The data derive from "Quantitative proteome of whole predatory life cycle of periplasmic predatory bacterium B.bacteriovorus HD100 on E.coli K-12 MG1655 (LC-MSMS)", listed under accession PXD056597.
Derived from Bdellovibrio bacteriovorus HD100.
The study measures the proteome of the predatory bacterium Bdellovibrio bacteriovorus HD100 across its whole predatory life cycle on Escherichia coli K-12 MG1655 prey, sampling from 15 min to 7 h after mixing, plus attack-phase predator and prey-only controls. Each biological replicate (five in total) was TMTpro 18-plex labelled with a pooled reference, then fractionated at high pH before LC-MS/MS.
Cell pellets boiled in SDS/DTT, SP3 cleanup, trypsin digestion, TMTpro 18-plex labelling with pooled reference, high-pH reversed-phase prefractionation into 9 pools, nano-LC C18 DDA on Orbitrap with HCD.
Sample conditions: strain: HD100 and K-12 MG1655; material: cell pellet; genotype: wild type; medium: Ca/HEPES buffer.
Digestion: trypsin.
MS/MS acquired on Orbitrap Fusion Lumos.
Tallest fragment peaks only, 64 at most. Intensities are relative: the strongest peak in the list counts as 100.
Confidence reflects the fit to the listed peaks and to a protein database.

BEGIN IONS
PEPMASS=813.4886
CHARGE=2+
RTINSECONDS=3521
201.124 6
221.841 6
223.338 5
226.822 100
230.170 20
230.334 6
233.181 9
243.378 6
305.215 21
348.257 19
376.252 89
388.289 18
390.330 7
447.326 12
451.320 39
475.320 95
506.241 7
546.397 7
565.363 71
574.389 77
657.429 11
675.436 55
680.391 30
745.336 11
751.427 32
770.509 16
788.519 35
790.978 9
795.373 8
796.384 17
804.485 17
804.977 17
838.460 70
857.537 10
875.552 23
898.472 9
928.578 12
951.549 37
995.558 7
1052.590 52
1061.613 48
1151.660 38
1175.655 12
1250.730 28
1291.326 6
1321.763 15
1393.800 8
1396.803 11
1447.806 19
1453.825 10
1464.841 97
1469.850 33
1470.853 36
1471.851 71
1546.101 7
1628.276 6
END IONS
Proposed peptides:
1. [+304.2071]-AVVTLSADNK[+304.2071]	very high
Modified residues: a TMTpro tag on the N-terminus and a TMTpro tag on K10; Theoretical neutral mass: 1624.9645 Da; Mass error: -1.1 ppm; Backbone bonds with an ion: 9 of 9; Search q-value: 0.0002; From protein: Thiol peroxidase (tpx, Q6MQY7); Position in protein: 132-141; Order taken from the database: none
Explained peaks:
201.12 → int(VT)
305.22 → cleaved tag
348.26 → a1
376.25 → b1
447.33 → a2
451.32 → y1
475.32 → b2
546.40 → a3
565.36 → y2
574.39 → b3
657.43 → b4-H2O
675.44 → b4
680.39 → y3
751.43 → y4
770.51 → b5-H2O
788.52 → b5
804.49 → precursor-H2O++
804.98 → precursor-NH3++
838.46 → y5
857.54 → b6-H2O
875.55 → b6
928.58 → b7-H2O
951.55 → y6
1052.59 → y7
1061.61 → b8
1151.66 → y8
1175.66 → b9
1250.73 → y9